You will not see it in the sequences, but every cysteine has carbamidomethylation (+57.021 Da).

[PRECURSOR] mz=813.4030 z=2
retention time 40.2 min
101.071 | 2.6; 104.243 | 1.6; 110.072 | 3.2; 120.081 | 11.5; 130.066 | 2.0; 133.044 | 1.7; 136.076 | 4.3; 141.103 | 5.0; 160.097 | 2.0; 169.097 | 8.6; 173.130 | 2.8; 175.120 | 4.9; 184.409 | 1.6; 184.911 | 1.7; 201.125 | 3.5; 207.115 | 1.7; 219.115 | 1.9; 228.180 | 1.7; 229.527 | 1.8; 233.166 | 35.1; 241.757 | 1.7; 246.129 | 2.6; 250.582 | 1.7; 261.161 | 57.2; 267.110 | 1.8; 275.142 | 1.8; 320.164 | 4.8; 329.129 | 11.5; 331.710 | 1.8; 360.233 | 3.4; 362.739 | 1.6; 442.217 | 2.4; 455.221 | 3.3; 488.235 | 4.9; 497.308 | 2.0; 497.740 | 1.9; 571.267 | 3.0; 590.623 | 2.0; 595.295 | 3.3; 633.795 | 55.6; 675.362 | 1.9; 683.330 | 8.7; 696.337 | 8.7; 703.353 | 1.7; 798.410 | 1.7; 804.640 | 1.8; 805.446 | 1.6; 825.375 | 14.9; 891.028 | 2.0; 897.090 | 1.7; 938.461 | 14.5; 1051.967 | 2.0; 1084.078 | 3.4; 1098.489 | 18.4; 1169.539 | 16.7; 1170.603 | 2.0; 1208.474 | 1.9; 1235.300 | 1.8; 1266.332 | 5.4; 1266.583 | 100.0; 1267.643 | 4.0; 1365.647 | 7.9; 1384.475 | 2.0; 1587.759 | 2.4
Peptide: LFVPACLETGEYAR
Assignment confidence: very high
Modifications: only the fixed ones
Formula: C73H112N18O22S
Calculated mass: 1624.7919 Da
Mass error: -0.3 ppm
Share of listed intensity explained: 80%
Protein: Thyroglobulin (TG, P01266)
Taxon: Homo sapiens
Observed mass: 1624.791 Da
Order taken from the database: L1-F2, G10-A13
Assigned peaks: immonium F (120.081), immonium C(cam) (133.044), immonium Y (136.076), internal-PA-CO (141.103), internal-PA (169.097), y1 (175.120), a2 (233.166), b2 (261.161), internal-PAC (329.129), b3 (360.233), internal-PACL (442.217), y5 (595.295), y11^2 (633.795), y12^2 (683.330), y6 (696.337), y7 (825.375), y8 (938.461), y9 (1098.489), y10 (1169.539), y11 (1266.583), y12 (1365.647)

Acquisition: Material from Homo sapiens was analysed. Acquired with HCD fragmentation.